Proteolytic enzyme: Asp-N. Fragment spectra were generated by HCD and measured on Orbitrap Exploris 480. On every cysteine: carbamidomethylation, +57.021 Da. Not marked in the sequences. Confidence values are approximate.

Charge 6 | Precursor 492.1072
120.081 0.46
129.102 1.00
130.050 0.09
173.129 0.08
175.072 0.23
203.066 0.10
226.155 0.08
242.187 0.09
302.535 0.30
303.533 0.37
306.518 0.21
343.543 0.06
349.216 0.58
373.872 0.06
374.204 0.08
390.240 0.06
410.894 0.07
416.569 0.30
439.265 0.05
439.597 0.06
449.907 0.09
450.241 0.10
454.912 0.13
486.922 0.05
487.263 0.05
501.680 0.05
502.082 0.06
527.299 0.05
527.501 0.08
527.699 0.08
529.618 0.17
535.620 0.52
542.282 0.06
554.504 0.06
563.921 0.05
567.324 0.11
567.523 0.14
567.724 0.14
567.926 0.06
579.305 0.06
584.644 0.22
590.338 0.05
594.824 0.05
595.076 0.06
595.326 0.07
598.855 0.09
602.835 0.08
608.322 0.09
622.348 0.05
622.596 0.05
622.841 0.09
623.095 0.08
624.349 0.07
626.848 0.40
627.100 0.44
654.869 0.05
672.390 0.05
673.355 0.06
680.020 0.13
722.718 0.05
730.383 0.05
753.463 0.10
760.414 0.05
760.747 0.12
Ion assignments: {"Imm-F": 120.081, "y1-18": 129.102, "a2": 175.072, "b2": 203.066, "y9^3": 349.216, "y11^3": 416.569, "y12^3": 454.912, "y14^3": 535.620, "y15^3": 584.644, "b11-17^2": 590.338, "b11^2": 598.855, "y16^3": 608.322, "y11^2": 624.349, "b12^2": 672.390, "y12-17^2": 673.355, "y18^3": 680.020, "y19^3": 722.718, "y20^3": 760.414, "y20^3 isotope": 760.747}
Rank 1: DSLKPKLKSQAFELDSDARRGKRSSK
Est. probability: 0.90
Modified residues: none
Molecular formula: C125H215N41O41
Precursor error: -0.1 ppm
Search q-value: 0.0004